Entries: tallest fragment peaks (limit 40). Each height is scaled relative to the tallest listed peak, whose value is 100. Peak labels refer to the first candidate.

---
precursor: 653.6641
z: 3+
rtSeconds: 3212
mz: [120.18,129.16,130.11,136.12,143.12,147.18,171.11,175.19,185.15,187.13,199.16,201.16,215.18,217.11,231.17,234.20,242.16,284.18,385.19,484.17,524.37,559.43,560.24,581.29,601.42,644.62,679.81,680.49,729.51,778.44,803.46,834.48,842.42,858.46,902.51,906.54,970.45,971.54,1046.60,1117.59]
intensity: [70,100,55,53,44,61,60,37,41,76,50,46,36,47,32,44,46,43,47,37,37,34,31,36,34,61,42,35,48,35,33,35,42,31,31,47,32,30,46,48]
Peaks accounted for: 147.18 y1, 803.46 y7, 902.51 y8, 1046.60 y10, 1117.59 y11, 559.43 y11^2, 644.62 y13^2, 679.81 y14^2, 729.51 y15^2, 217.11 b2, 601.42 b6, 842.42 b9, 129.16 y1-18, 242.16 y2-18, 385.19 b4-18, 120.18 immonium F
Peptide candidates: {"ESGEVVAAVASGVHDGSFLK": 0.99}
Modified residues: none | Elemental formula: C85H135N23O30 | Calculated mass: 1957.9745 Da | Precursor error: -2.1 ppm | Share of listed intensity explained: 44% | Cleavages seen: 9 of 19 | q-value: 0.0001 | Protein: Uncharacterized protein (A0A913XIF3) | Position in protein: 931-950 | Species: Exaiptasia diaphana

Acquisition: organism=Exaiptasia diaphana. Host fraction separated from symbionts by centrifugation, freeze-dried; proteins from metabolite-extraction pellet by filter-aided prep (SDC, reduction, alkylation, trypsin), C18 desalting; nanoLC C18 gradient, Orbitrap Fusion Lumos DDA top-20 HCD, ion-trap MS2. Enzyme used for proteolysis: trypsin. The spectra come from Orbitrap Fusion Lumos, and fragmentation was by HCD. Expect fragment mass errors of up to 0.5 m/z.